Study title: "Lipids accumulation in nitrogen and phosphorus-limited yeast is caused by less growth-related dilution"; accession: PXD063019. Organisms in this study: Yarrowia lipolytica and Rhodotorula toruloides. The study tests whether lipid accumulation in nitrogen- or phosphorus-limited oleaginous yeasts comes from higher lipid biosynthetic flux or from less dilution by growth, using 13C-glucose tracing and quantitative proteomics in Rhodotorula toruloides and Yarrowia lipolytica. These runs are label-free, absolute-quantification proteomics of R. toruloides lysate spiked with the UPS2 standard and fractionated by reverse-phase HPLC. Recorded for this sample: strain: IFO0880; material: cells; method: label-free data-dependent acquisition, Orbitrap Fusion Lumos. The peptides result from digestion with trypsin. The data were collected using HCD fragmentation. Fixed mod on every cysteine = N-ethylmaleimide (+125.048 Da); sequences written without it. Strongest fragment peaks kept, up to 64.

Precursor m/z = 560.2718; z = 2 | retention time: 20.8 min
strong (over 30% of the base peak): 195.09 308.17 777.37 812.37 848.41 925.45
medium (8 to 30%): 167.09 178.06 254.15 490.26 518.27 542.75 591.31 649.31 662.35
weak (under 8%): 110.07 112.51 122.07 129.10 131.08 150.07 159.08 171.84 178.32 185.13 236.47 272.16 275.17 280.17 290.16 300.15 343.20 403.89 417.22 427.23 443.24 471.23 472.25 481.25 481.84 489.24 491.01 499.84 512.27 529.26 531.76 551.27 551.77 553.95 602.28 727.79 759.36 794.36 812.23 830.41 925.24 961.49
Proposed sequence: GHIYMTANGR 99%
PTMs: none
Elemental formula: C47H74N16O14S
Mass error: -0.1 ppm
Bond coverage: 6 of 9
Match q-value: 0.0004
Order not fixed by the main ion series: A7-R10
Annotation:
imm H	110.07
a(2)	167.09
b(2)	195.09
b(3)-H2O	290.16
b(3)	308.17
y(4)	417.22
a(4)	443.24
b(4)	471.23
y(5)	518.27
y(9)^2	531.76
precursor-H2O^2	551.27
b(5)	602.28
y(6)	649.31
y(7)-H2O	794.36
y(7)	812.37
y(8)	925.45
Likely also present: GTIADATGSAQK [z=2] - b(2) 159.08, b(3) 272.16, y(2) 275.17, b(4) 343.20, y(5) 490.26, b(6) 529.26, y(6) 591.31, y(7) 662.35, y(8) 777.37, y(9) 848.41, y(10) 961.49